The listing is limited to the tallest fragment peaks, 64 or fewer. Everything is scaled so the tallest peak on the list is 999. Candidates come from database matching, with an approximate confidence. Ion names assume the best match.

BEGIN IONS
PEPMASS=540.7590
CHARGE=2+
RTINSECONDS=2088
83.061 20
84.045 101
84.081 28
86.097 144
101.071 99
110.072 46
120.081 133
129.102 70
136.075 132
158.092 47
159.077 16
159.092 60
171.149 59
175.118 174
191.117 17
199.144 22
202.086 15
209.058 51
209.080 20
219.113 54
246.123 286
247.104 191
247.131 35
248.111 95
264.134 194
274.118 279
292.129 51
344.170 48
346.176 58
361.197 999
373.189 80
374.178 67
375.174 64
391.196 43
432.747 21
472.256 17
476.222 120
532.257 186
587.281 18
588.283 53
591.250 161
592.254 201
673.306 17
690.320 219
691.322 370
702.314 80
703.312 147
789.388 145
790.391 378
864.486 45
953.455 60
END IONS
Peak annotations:
- 175.118: y1 +R
- 361.197: y2 +W
- 476.222: y3 +D
- 591.250: y4 +D
- 690.320: y5 +V
- 789.388: y6 +V
- 292.129: b2 +QY
- 391.196: b3 +V
- 158.092: y1-NH3
- 344.170: y2-NH3
- 274.118: b2-H2O
- 373.189: b3-H2O
- 472.256: b4-H2O
- 587.281: b5-H2O
- 702.314: b6-H2O
- 101.071: a1
- 264.134: a2
- 171.149: int. VV-CO
- 199.144: int. VV
- 84.045: Imm-Q-NH3
- 136.075: Imm-Y
- 159.092: Imm-W
Assignment: QYVVDDWR
Confidence: almost certain
Formula: C49H69N13O15
Theoretical neutral mass: 1079.5036 Da
Mass error: -0.1 ppm
Explained intensity: 52%
Cleavages seen: 6 of 7
Neutral mass: 1079.503 Da

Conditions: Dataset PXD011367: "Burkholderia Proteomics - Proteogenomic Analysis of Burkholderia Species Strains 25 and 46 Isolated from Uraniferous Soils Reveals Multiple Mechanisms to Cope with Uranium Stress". Sample organism: Burkholderia sp. H5.7(2011). Experimental condition: strain: SRS-46; genome: SAMN08567954; material: cells; treatment: untreated (no uranium); dose: 0 µM uranium; time: 1 day; medium: 4 M medium with 0.04% yeast extract. Cleavage enzyme: trypsin. Measured on Q Exactive.